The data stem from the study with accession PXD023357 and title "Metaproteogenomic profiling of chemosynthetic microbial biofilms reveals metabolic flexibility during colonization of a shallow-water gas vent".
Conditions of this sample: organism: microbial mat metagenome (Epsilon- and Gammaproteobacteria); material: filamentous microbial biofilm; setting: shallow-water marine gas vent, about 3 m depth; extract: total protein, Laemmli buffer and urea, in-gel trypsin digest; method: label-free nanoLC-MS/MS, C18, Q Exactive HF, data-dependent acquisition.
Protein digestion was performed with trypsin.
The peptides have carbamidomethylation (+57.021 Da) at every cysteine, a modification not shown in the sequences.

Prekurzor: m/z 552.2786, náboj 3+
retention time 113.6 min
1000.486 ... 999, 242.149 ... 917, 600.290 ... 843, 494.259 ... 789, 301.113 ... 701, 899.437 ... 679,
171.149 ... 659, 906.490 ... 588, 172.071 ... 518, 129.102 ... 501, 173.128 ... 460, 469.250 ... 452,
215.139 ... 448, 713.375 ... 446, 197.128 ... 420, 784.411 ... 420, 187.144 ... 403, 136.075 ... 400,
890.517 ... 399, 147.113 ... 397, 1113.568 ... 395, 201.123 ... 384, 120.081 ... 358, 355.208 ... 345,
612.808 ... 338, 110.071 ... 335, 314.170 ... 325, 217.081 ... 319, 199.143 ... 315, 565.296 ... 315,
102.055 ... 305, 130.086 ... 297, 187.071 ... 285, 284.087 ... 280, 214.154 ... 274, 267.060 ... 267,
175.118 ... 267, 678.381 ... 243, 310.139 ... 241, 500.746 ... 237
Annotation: y1 = 147.113 | y3 = 355.208 | y4 = 469.250 | y5 = 600.290 | y6 = 713.375 | y7 = 784.411 | y8 = 899.437 | y9 = 1000.486 | y9 2+ = 500.746 | y10 = 1113.568 | b2 = 172.071 | b3 = 301.113 | y1-H2O = 129.102 | y1-NH3 = 130.086 | y2-NH3 = 201.123 | y11-NH3 2+ = 612.808 | b3-NH3 = 284.087 | int GE = 187.071 | int IT-CO = 187.144 | int IT-H2O = 197.128 | int LQ-CO = 214.154 | int IT = 215.139 | int TD = 217.081 | int LQ = 242.149 | immonium E = 102.055 | immonium H = 110.071
Call: NGELQITDALMNHAK
Assignment confidence: firm
Modifications: none
Molecular formula: C69H115N21O24S
Mass error: -0.3 ppm
Intensity explained: 68%
Backbone bonds with an ion: 11 of 14
Precursor neutral mass: 1653.814 Da
Residues the ladder does not order: N1-G2, L4-Q5, H13-A14